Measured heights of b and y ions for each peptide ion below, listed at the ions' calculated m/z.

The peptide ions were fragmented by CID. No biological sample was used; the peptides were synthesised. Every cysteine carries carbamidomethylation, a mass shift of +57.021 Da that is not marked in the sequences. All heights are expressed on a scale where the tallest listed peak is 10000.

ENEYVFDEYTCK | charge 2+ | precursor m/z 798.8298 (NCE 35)
307.143 300 [y2]
373.135 400 [b3]
408.191 1000 [y3]
536.199 400 [b4]
571.254 1400 [y4]
612.766 200 [y9(2+)]
635.267 1400 [b5]
677.287 200 [y10(2+)]
700.297 1100 [y5]
782.336 500 [b6]
815.324 3101 [y6]
897.362 300 [b7]
962.392 10000 [y7]
1026.405 300 [b8]
1061.461 3401 [y8]
1189.468 300 [b9]
1224.524 1400 [y9]
1290.516 100 [b10]
1353.567 400 [y10]

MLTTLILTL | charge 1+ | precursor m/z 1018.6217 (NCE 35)
447.227 300 [b4]
459.318 200 [y4]
560.311 1100 [b5]
572.402 500 [y5]
673.449 3701 [y6]
774.497 3301 [y7]
786.479 3799 [b7]
887.527 10000 [b8]

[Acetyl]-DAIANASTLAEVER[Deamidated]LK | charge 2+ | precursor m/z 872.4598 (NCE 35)
260.197 200 [y2]
342.166 1500 [b3]
413.203 1300 [b4]
417.282 1801 [y3]
479.782 400 [y8(2+)]
527.246 1200 [b5]
530.306 300 [y9(2+)]
546.325 3301 [y4]
573.822 600 [y10(2+)]
598.283 6699 [b6]
609.340 900 [y11(2+)]
645.393 3101 [y5]
666.362 500 [y12(2+)]
685.315 2200 [b7]
701.880 1400 [y13(2+)]
742.865 1400 [b14(2+)]
758.422 2100 [y14(2+)]
774.436 3601 [y6]
786.363 1801 [b8]
793.941 1400 [y15(2+)]
799.407 2400 [b15(2+)]
845.473 10000 [y7]
899.447 1500 [b9]
958.557 1801 [y8]
970.484 3301 [b10]
1059.604 2100 [y9]
1099.527 3000 [b11]
1146.636 4199 [y10]
1198.595 3501 [b12]
1217.674 2300 [y11]
1327.638 1200 [b13]
1331.717 1100 [y12]
1402.754 1200 [y13]
1484.723 400 [b14]
1597.807 1899 [b15]

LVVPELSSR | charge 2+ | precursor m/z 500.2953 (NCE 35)
213.160 4099 [b2]
312.228 2900 [b3]
344.685 1600 [y6(2+)]
349.183 100 [y3]
394.219 3501 [y7(2+)]
688.362 10000 [y6]
787.431 3701 [y7]

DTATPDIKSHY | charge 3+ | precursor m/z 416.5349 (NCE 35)
182.081 100 [y1]
217.082 1400 [b2]
324.179 2500 [y5(2+)]
381.693 100 [y6(2+)]
389.167 200 [b4]
430.219 700 [y7(2+)]
480.743 1700 [y8(2+)]
516.261 10000 [y9(2+)]
533.762 400 [b10(2+)]

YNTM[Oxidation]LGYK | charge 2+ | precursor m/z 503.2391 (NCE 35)
278.114 3479 [b2]
310.176 435 [y2]
367.198 1740 [y3]
379.161 870 [b3]
480.282 1305 [y4]
627.317 1305 [y5]
639.281 435 [b5]
728.365 10000 [y6]
842.408 2174 [y7]
859.365 435 [b7]

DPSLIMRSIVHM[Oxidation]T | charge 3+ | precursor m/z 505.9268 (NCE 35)
213.087 1500 [b2]
267.101 600 [y2]
300.119 700 [b3]
308.660 100 [y5(2+)]
404.160 500 [y3]
407.218 1000 [b7(2+)]
413.203 800 [b4]
430.226 1000 [y7(2+)]
450.734 600 [b8(2+)]
495.747 3101 [y8(2+)]
526.287 700 [b5]
552.289 6099 [y9(2+)]
556.810 200 [b10(2+)]
608.831 3601 [y10(2+)]
616.312 400 [y5]
625.340 600 [b11(2+)]
652.347 10000 [y11(2+)]
657.328 600 [b6]
698.857 1400 [b12(2+)]
700.873 600 [y12(2+)]
703.344 700 [y6]
900.461 300 [b8]

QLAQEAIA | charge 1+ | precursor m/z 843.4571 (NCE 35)
313.187 200 [b3]
441.246 300 [b4]
531.277 400 [y5]
570.288 1000 [b5]
602.314 200 [y6]
641.325 2800 [b6]
715.398 100 [y7]
754.409 10000 [b7]

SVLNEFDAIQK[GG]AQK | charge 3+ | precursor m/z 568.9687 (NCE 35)
187.108 400 [b2]
581.814 200 [y9(2+)]
646.336 200 [y10(2+)]
703.357 900 [y11(2+)]
716.405 100 [y5]
759.899 10000 [y12(2+)]

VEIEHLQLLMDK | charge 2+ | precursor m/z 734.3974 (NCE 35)
229.118 700 [b2]
262.140 900 [y2]
342.202 600 [b3]
393.180 1700 [y3]
471.245 300 [b4]
499.279 1801 [y8(2+)]
506.264 1600 [y4]
563.800 600 [y9(2+)]
603.831 400 [b10(2+)]
608.304 1600 [b5]
619.348 1600 [y5]
620.342 10000 [y10(2+)]
661.345 200 [b11(2+)]
684.863 1300 [y11(2+)]
721.388 2000 [b6]
747.407 1500 [y6]
849.446 1500 [b7]
860.491 3000 [y7]
962.531 2200 [b8]
997.550 4600 [y8]
1075.615 2700 [b9]
1126.593 2900 [y9]
1206.655 1600 [b10]
1239.677 1600 [y10]
1321.682 1700 [b11]

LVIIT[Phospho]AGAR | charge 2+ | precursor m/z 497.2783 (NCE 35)
175.119 300 [y1]
213.160 3999 [b2]
246.156 300 [y2]
278.118 200 [y5(2+)]
303.178 2100 [y3]
326.244 1899 [b3]
334.660 200 [y6(2+)]
374.215 1700 [y4]
391.202 5601 [y7(2+)]
439.328 2600 [b4]
440.736 1500 [y8(2+)]
555.229 2700 [y5]
620.342 300 [b5]
668.313 3899 [y6]
691.379 500 [b6]
748.400 300 [b7]
781.397 10000 [y7]
819.438 100 [b8]
880.465 800 [y8]